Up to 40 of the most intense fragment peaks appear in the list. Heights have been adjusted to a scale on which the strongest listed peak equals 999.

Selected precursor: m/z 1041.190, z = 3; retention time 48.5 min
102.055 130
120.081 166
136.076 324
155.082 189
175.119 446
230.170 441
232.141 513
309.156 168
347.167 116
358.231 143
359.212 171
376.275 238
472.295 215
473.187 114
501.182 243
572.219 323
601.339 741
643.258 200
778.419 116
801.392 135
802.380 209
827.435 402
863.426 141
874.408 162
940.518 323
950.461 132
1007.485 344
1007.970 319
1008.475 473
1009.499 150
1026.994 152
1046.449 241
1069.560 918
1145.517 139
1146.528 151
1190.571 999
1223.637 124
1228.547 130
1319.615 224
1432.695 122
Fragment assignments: immonium E (102.055), immonium F (120.081), internal PG (155.082), y1+ (175.119), whole tag (230.170), internal PGPG (309.156), b1+ (359.212), b2+ (472.295), b3+ (601.339), b5+ (827.435), b6+ (940.518), y20++ (1026.994), b7+ (1069.560), y10+ (1190.571), b9+ (1223.637), y11+ (1319.615), y12+ (1432.695)
Interpretation: (tmt)-ELEPELEPGPGPGSALEPGEEFEIVDR
Posterior probability: 90%
Molecular formula: C135[13C]4H214N31[15N]O49
Calculated monoisotopic mass: 3120.5342 Da
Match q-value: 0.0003
Source protein: RUN and FYVE domain-containing protein 1 (RUFY1, Q96T51)
Location: 15-41
Order taken from the database: P4-E5, P8-G9, P10-A15, P18-D26

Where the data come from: Organism(s): Homo sapiens. The sample: run type: fraction series; material: synovial tissue; mixed groups: rheumatoid arthritis pools and osteoarthritis pools; extract: high pH reversed-phase peptide fraction. Proteolytic enzyme: trypsin. Instrument and fragmentation method: Q Exactive, HCD.